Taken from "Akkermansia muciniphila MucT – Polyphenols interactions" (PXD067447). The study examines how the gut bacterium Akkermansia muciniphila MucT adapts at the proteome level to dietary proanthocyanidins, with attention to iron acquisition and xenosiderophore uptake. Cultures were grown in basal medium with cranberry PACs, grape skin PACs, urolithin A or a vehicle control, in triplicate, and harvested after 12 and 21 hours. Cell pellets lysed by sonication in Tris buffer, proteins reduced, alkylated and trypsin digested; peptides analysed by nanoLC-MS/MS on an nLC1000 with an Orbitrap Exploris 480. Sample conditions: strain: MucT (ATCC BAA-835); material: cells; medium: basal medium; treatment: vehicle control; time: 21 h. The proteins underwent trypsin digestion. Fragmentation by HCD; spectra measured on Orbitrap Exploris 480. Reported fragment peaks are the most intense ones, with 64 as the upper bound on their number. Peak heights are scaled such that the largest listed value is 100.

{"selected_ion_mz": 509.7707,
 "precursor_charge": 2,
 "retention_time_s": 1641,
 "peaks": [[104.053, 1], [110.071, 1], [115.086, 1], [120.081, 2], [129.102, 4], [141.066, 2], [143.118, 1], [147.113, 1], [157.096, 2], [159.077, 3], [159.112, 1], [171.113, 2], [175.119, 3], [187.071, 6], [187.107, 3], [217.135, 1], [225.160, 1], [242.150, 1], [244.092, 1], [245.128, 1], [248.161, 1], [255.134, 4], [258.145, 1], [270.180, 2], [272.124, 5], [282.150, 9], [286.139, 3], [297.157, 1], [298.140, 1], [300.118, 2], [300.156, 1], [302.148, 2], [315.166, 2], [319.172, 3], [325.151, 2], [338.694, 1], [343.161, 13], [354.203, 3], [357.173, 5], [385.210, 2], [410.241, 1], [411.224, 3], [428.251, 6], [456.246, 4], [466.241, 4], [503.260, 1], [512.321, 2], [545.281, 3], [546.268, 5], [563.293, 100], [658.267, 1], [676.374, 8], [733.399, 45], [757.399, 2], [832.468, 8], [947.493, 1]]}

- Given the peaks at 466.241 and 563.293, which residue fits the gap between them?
  The two peaks differ by 97.052; this matches proline (P), residue mass 97.053.

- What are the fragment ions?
  175.119: y1; 319.172: y3; 466.241: y4; 563.293: y5; 282.150: y5++; 676.374: y6; 338.694: y6++; 733.399: y7; 832.468: y8; 947.493: y9; 187.071: b2; 286.139: b3; 343.161: b4; 456.246: b5; 302.148: y3-NH3; 545.281: y5-H2O; 546.268: y5-NH3; 325.151: b4-H2O; 159.077: a2; 258.145: a3; 315.166: a4; 428.251: a5; 129.102: int. VG-CO; 143.118: int. GL-CO; 157.096: int. VG; 171.113: int. GL; 217.135: int. PF-CO; 245.128: int. PF; 270.180: int. VGL; 272.124: int. DVG; 385.210: int. DVGL; 120.081: immonium F

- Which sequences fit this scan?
  ADVGLPFGSR (near certain, 99%)

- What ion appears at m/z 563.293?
  The signal at m/z 563.293 is annotated y5: the last 5 residues (PFGSR), charge 1+.

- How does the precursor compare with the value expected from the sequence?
  Error in ppm: +2.5 (calculated m/z 509.7694).